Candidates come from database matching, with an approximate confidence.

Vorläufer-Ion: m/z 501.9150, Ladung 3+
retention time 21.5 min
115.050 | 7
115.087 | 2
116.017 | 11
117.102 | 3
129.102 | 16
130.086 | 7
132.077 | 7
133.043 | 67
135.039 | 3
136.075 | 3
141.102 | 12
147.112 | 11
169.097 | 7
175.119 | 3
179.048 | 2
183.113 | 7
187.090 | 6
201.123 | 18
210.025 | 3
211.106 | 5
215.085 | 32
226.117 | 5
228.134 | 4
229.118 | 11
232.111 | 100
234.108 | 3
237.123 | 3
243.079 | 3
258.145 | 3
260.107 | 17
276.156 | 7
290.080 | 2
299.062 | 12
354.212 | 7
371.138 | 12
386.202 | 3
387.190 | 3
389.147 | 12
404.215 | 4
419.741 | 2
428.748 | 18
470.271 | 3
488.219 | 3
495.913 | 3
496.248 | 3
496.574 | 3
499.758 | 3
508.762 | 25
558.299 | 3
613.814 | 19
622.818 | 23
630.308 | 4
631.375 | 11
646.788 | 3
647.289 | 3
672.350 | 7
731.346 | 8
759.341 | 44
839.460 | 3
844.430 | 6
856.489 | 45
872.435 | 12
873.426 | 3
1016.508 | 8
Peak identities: 232.111 a2, 133.043 a1, 856.489 y7, 508.762 y8^2+, 622.818 y10^2+, 613.814 y10-18^2+, 428.748 y7^2+, 201.123 int. VE-28, 260.107 b2, 129.102 y1-18, 371.138 b3-18, 389.147 b3, 147.112 y1, 229.118 int. VE, 631.375 y5, 1016.508 y8, 130.086 y1-17, 672.350 y11^2+, 354.212 int. PQK, 276.156 y2, 226.117 int. PQ, 211.106 int. VE-18, 228.134 int. VQ, 404.215 y3, 496.248 precursor-17^3+, 495.913 precursor-18^3+, 558.299 y9^2+, 258.145 y2-18, 386.202 y3-18, 387.190 y3-17, 839.460 y7-17, 488.219 b4, 499.758 y8-18^2+, 419.741 y7-18^2+
Proposed sequence: C[Carbamidomethyl]VEVC[Carbamidomethyl]PQKVQEK
Estimated confidence: near certain
Theoretical neutral mass: 1502.7221 Da | Precursor mass error: +0.7 ppm | Share of listed intensity explained: 69% | Bond coverage: 9 of 11 | Species: Homo sapiens | Precursor neutral mass: 1502.723 Da

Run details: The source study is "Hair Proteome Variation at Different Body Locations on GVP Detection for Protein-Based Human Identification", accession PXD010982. The sample comes from Homo sapiens. For digestion, trypsin was used. MS/MS on Q Exactive, fragmentation by HCD.